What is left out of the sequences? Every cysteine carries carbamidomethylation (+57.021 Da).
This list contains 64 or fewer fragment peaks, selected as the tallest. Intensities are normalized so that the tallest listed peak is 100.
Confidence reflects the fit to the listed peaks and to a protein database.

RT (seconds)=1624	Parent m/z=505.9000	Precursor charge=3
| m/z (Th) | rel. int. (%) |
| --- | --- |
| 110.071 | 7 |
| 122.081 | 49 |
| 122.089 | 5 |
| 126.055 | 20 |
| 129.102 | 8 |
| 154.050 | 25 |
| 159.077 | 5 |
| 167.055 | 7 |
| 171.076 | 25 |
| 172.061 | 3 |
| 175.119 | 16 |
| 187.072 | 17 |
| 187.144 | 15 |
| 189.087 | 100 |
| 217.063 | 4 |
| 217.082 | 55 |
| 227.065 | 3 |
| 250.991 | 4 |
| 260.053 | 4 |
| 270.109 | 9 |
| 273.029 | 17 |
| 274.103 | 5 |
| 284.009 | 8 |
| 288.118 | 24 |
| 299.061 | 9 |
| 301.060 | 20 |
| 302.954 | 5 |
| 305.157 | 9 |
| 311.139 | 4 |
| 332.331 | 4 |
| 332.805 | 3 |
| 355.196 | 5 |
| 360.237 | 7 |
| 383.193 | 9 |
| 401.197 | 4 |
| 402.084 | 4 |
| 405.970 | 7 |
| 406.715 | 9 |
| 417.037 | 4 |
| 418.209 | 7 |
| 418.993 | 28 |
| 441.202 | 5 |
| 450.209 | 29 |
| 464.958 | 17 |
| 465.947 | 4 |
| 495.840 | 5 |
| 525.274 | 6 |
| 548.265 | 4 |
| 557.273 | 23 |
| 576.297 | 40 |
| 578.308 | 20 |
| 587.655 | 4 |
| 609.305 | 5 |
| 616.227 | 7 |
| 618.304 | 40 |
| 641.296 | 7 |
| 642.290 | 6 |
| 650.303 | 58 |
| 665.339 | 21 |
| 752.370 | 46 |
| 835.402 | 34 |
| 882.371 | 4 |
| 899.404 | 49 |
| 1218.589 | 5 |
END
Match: SEGETIM(+15.99)SSSMGKR
Certainty: fairly high, 90%
Close rivals: none found
Modified residues: oxidation on M7 | Precursor error: +5.1 ppm | Share of listed intensity explained: 55% | From protein: Coatomer subunit delta (ARCN1, P48444) | Residues: 244-257 | Measured neutral mass: 1514.678 Da | Residues whose order the peaks leave open: S1-E2, T5-I6, S10-M11, G12-K13
Assigned peaks: y1 175.12, y3 360.24, y5 578.31, y6 665.34, y7 752.37, y8 899.40, y8++ 450.21, y10++ 557.27, y12++ 650.30, b2 217.08, b3 274.10, y8-NH3 882.37, y8-CH4SO++ 418.21, y8-H2O++ 441.20, y10-CH4SO++ 525.27, y10-H2O++ 548.27, y12-CH4SO++ 618.30, y12-H2O++ 641.30, a2 189.09, int EG-CO 159.08, int EG 187.07, int GET-H2O 270.11, int GET 288.12

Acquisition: In terms of species, the sample is from Homo sapiens. The sample was digested using trypsin. The spectra were recorded with HCD fragmentation.